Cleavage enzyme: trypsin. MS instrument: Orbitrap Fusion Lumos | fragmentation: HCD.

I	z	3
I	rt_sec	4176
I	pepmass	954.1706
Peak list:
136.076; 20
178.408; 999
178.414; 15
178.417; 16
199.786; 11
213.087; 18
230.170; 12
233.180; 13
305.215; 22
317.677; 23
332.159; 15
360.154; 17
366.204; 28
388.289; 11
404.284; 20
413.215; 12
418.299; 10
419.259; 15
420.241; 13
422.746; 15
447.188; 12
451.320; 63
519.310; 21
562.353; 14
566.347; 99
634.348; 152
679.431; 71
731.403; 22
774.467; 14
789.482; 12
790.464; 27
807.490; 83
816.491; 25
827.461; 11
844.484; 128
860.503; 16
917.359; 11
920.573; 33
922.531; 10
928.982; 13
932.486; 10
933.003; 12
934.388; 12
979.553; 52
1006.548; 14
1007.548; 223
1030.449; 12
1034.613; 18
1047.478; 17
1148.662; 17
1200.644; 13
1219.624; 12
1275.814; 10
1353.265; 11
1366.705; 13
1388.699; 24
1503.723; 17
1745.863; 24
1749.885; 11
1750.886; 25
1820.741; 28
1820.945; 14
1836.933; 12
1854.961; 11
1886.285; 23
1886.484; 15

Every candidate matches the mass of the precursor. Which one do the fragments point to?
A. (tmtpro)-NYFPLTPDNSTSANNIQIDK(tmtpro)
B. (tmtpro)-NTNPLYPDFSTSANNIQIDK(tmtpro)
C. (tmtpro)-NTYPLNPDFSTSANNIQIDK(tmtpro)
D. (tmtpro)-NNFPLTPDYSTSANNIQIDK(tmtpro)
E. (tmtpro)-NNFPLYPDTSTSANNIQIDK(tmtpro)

Answer: B ((tmtpro)-NTNPLYPDFSTSANNIQIDK(tmtpro)).

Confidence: 99%
Peaks accounted for: 136.076 (imm. Y); 305.215 (intact tag); 360.154 (internal-PDF); 413.215 (internal-ANNI); 419.259 (b1); 447.188 (internal-PDFS); 451.320 (y1); 566.347 (y2); 634.348 (b3); 679.431 (y3); 731.403 (b4); 789.482 (y4-H2O); 790.464 (y4-NH3); 807.490 (y4); 816.491 (a5); 827.461 (b5-NH3); 844.484 (b5); 920.573 (y5); 979.553 (a6); 1007.548 (b6); 1034.613 (y6); 1148.662 (y7); 1219.624 (b8); 1366.705 (b9); 1836.933 (y14-NH3)